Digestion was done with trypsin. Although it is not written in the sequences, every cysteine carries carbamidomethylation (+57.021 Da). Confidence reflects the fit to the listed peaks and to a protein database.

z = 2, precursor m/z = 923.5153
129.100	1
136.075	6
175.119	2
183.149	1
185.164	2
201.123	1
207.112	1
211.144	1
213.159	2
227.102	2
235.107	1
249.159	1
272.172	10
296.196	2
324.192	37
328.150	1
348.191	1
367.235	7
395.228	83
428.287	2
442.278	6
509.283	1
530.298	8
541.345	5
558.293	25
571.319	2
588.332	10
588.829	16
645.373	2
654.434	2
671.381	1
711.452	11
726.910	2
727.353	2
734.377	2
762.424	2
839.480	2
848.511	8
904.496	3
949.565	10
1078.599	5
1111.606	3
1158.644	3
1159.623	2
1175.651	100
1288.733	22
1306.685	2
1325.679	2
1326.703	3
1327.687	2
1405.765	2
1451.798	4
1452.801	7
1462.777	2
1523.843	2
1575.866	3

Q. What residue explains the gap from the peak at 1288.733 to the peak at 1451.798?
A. The gap is 163.065, which matches tyrosine (Y), residue mass 163.063.

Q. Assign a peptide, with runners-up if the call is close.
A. [-17.0265]-QVLAYLPETHGIVGIPR
Reliability: 99%
Next best: n/a

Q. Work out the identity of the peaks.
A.
175.119  y1
272.172  y2
442.278  y4
541.345  y5
654.434  y6
711.452  y7
848.511  y8
949.565  y9
1078.599  y10
1175.651  y11
588.332  y11^2
1288.733  y12
1451.798  y13
324.192  b3
395.228  b4
558.293  b5
671.381  b6
296.196  a3
367.235  a4
530.298  a5
183.149  int LP-CO
185.164  int VL-CO
207.112  int AY-CO
211.144  int LP
213.159  int VL
227.102  int PE
235.107  int AY
328.150  int PET
348.191  int LAY
136.075  Y immonium